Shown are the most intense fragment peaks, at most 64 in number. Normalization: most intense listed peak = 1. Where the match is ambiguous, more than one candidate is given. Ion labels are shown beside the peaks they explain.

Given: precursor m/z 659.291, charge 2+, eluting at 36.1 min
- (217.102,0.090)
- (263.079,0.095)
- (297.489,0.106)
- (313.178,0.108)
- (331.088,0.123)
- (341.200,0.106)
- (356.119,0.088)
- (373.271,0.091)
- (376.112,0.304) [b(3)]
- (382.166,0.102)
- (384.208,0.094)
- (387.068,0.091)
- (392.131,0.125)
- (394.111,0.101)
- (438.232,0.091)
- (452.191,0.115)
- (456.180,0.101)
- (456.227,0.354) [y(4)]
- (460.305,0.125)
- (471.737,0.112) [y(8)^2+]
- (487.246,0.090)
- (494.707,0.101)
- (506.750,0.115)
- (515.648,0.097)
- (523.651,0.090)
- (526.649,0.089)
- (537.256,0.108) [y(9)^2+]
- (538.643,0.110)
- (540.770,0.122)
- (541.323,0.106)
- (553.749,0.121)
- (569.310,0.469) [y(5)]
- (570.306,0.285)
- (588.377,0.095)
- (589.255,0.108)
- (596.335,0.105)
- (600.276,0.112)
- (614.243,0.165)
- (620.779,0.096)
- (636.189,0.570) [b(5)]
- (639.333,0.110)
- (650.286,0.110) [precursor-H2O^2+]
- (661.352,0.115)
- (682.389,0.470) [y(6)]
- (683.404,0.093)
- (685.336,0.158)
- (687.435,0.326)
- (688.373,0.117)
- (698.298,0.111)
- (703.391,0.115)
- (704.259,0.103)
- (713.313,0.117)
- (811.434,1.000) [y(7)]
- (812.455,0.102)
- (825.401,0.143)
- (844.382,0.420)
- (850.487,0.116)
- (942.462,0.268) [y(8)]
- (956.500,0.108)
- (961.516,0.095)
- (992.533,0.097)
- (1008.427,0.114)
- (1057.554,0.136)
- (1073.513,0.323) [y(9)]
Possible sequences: {"DEMMELLGSHR": 0.99}
Formula: C53H88N16O19S2
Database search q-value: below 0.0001
Specificity: one end was not made by the enzyme
Residues whose order the peaks leave open: D1-E2, G8-R11

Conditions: Sample details: organism: Macaca fascicularis; material: sperm. Proteins were proteolysed with trypsin. Instrument: timsTOF Pro.